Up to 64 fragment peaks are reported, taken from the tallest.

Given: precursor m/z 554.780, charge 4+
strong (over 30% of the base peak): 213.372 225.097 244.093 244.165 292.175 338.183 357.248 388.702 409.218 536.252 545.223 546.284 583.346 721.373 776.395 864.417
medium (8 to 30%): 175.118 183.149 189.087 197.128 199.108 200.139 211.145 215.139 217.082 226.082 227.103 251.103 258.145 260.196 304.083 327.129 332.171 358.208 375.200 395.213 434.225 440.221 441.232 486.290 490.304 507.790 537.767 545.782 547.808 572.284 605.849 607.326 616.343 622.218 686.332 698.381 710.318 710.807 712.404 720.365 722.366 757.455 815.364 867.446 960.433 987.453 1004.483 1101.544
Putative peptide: SHLAYNETAKPSYGNPEPLK
Reliability: 0.99
PTMs: none
Share of listed intensity explained: 29%
Backbone bonds with an ion: 12 of 19
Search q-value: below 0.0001
Observed mass: 2215.091 Da
Stretches of unproven order: S1-H2, T8-A9, P11-N15, L19-K20
Peak labels: y2 +LK at 260.20, y3 +P at 357.25, y4 +E at 486.29, y5 +P at 583.35, y5 2+ at 292.18, y10 at 1101.54, b2 +SH at 225.10, b3 +L at 338.18, b4 +A at 409.22, b5 +Y at 572.28, b6 +N at 686.33, b7 +E at 815.36, b9 +TA at 987.45

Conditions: Organism: Maribacter sp. MAR_2009_72. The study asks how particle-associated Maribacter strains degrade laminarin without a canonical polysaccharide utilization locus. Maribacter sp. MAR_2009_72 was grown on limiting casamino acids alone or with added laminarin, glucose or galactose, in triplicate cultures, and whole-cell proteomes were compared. Experimental condition: strain: MAR_2009_72 (DSM 29384); material: cells; medium: HaHa_100V with 0.3 g/L casamino acids; treatment: galactose; dose: 2 g/L; time: harvest at OD600 0.25. The sample was digested using trypsin. The mass spectrometer used was Q Exactive HF, with HCD as the fragmentation method.